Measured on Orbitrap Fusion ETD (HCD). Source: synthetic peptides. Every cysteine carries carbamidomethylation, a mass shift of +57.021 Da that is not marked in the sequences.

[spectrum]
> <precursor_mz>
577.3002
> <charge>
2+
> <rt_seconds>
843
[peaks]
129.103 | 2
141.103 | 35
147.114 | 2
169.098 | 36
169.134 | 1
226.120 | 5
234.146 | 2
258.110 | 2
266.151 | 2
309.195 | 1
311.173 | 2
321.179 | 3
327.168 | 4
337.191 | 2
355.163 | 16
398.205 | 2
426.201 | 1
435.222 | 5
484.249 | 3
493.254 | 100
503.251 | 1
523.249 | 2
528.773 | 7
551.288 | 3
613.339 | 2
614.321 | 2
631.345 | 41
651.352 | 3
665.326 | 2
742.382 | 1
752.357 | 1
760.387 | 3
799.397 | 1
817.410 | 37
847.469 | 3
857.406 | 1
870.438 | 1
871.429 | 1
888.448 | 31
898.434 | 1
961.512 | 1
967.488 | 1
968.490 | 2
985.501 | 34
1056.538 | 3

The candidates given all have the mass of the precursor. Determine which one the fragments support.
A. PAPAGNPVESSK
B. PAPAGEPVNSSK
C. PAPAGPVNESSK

Candidate B. Matches among the b and y ions: 13 for A, 16 for B and 13 for C.

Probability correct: 0.99
Fragment ions: y10^2 at 493.254, y6 at 631.345, y8 at 817.410, b2 at 169.098, a2 at 141.103, y10 at 985.501, y9 at 888.448, int. PAGE at 355.163, y11^2 at 528.773, y4 at 435.222, int. PAG at 226.120, y11 at 1056.538, y3 at 321.179, int. PAGEPV at 551.288, y10-H2O^2 at 484.249, y7 at 760.387, int. PVN at 311.173, b3 at 266.151, y1 at 147.114, y2 at 234.146, y6-NH3 at 614.321, y6-H2O at 613.339, y1-H2O at 129.103, int. AGE at 258.110, b4 at 337.191, b6 at 523.249, y10-H2O M+1 at 968.490, int. PVNS at 398.205, y7-H2O at 742.382, y10-H2O at 967.488, y8-H2O at 799.397, y9-H2O at 870.438, y9-NH3 at 871.429, a4 at 309.195